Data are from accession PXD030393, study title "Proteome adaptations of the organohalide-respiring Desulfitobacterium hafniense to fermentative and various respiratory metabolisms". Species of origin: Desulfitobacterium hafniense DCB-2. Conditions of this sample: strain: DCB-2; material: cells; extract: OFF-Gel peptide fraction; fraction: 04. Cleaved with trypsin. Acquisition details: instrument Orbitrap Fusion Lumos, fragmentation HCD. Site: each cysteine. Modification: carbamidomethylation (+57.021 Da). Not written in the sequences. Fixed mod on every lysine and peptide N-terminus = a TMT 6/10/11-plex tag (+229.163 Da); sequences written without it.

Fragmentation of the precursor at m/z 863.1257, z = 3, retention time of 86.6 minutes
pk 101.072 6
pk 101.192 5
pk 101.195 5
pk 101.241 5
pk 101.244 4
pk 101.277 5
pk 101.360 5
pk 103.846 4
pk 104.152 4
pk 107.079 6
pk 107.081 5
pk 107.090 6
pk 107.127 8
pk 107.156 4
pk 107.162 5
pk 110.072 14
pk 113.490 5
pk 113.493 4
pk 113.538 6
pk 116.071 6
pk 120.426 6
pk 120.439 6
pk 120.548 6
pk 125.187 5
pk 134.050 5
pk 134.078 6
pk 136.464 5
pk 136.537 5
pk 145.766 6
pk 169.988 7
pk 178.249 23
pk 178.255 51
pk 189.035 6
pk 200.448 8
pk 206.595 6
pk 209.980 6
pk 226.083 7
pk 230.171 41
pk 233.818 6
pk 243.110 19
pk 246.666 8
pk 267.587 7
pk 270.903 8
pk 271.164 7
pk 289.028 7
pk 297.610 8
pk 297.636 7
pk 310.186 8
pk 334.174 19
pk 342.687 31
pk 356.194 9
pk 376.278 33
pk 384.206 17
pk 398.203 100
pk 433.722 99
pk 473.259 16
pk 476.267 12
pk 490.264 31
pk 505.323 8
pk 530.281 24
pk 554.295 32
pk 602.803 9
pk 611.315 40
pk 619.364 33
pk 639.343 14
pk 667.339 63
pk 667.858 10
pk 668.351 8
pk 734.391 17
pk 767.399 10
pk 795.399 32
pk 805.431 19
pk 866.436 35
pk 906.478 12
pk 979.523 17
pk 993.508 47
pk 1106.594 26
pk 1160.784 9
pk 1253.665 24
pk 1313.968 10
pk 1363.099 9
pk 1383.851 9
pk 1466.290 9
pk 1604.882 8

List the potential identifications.
* NEGHQAIQNIFISTADNEK	firm

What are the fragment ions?
101.072 [immonium Q]; 110.072 [immonium H]; 230.171 [cleaved tag]; 243.110 [int(QN)]; 310.186 [y3++]; 334.174 [b4++]; 356.194 [int(IQN)]; 376.278 [y1]; 398.203 [b5++]; 433.722 [b6++]; 473.259 [b2]; 490.264 [b7++]; 505.323 [y2]; 530.281 [b3]; 554.295 [b8++]; 602.803 [b9-NH3++]; 611.315 [b9++]; 619.364 [y3]; 639.343 [a4]; 667.339 [b4]; 667.858 [b10++]; 734.391 [y4]; 767.399 [a5]; 795.399 [b5]; 805.431 [y5]; 866.436 [b6]; 906.478 [y6]; 979.523 [b7]; 993.508 [y7]; 1106.594 [y8]; 1253.665 [y9]

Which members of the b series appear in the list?
b2, b3, b4, b5, b6, b7, b8, b9 and b10.